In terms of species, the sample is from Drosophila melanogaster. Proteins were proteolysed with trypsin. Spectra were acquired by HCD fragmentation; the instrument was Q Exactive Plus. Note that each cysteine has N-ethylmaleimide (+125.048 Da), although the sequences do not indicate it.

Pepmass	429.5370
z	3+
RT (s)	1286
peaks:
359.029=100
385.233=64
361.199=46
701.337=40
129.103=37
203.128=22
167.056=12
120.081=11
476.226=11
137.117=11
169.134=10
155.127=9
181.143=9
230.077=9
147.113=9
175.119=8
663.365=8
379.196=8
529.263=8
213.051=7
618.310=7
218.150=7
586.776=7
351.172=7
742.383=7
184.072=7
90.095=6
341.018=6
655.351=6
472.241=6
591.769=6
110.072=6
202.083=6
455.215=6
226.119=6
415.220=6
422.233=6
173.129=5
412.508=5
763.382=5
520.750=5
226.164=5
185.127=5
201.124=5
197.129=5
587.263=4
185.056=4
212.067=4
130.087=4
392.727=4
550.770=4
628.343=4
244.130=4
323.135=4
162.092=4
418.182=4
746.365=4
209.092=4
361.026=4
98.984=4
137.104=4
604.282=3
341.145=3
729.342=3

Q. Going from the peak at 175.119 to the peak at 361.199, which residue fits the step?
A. gap=186.080; residue=tryptophan (W); residue mass=186.079

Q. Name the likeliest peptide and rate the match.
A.
1. NDNNKPQDWR 0.99

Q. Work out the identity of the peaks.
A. y1 (175.119); y2 (361.199); y3 (476.226); y4 (604.282); y5 (701.337); y5^2 (351.172); y6^2 (415.220); y7^2 (472.241); y8^2 (529.263); y9^2 (586.776); b2 (230.077); y4-NH3 (587.263); y8-NH3^2 (520.750); b2-H2O (212.067); b2-NH3 (213.051); a2 (202.083); internal PQD (341.145)

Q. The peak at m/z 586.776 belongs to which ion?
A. That peak, m/z 586.776, is y9^2: the last 9 residues (DNNKPQDWR), charge 2+.